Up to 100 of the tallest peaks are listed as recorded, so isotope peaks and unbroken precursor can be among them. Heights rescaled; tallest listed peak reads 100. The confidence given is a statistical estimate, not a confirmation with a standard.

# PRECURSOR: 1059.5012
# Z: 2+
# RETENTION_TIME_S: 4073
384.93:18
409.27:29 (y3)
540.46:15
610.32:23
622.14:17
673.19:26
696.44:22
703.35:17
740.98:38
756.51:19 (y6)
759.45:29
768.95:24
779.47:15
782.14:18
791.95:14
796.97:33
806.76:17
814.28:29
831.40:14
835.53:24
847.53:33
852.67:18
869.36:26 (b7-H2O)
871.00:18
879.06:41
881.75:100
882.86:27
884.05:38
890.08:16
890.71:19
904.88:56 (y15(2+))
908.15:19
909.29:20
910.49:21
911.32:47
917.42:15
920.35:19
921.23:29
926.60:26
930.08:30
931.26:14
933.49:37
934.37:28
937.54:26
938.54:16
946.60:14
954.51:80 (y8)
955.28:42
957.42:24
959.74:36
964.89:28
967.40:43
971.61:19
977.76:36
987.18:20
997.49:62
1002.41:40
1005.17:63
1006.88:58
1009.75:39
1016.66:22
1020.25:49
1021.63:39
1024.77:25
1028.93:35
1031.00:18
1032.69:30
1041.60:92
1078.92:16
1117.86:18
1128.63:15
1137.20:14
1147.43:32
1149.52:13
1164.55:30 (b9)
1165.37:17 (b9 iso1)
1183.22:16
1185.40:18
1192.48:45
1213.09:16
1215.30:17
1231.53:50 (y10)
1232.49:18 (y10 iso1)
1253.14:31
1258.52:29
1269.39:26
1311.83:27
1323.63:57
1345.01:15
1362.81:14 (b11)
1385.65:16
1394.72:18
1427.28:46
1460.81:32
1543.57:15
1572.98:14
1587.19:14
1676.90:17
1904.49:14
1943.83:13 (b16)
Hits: {"YFINTTFNYPTM(+15.99)AEAYR": "90%"}
Modifications: oxidation on M12 | Precursor error: +14.8 ppm | Explained intensity: 12% | Bonds covered: 6 of 16 | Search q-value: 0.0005

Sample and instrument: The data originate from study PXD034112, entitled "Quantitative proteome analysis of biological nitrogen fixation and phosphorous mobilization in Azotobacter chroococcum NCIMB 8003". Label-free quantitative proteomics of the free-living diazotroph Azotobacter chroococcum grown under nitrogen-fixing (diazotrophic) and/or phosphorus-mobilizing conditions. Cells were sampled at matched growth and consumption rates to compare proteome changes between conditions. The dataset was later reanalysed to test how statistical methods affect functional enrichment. Sample details: organism: Azotobacter chroococcum; strain: NCIMB 8003; material: cells. Proteolytic enzyme: trypsin. The instrument in this experiment was Orbitrap Fusion; ions were fragmented by CID. Fragment m/z values are accurate only to about 0.5.